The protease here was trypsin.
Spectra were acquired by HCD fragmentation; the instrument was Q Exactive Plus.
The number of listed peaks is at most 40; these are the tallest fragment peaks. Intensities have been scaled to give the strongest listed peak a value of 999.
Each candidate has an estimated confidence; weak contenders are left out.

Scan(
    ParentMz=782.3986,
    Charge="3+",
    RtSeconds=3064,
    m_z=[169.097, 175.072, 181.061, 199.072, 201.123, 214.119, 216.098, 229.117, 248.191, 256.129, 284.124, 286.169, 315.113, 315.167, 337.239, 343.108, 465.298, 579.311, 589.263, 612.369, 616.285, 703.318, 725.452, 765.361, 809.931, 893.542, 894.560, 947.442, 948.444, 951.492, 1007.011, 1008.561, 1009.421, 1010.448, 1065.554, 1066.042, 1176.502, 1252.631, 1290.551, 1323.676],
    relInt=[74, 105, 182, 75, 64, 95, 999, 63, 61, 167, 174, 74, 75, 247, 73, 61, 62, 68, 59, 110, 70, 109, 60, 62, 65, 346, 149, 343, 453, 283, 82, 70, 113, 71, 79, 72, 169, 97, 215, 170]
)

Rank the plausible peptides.
SQVEPADYK(+4)ADEDPALFQSVK(+4) (almost certain)

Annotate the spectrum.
{"b2": 216.098, "y8": 893.542, "y17^2+": 951.492, "b3": 315.167, "int PAD": 284.124, "y12": 1323.676, "y5": 612.369, "y11": 1252.631, "y18-H2O^2+": 1007.011, "y19^2+": 1065.554, "b2-NH3": 199.072, "int PA": 169.097, "y3": 337.239, "y9": 1008.561, "int PADYK(+4)": 579.311, "y14^2+": 809.931, "int VE-CO": 201.123, "int VE": 229.117, "y4": 465.298, "y6": 725.452}

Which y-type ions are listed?
y3, y4, y5, y6, y8, y9, y11, y12, y14, y17 and y19.

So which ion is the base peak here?
mz=216.098; ion=b2; description=the first 2 residues (SQ), charge 1+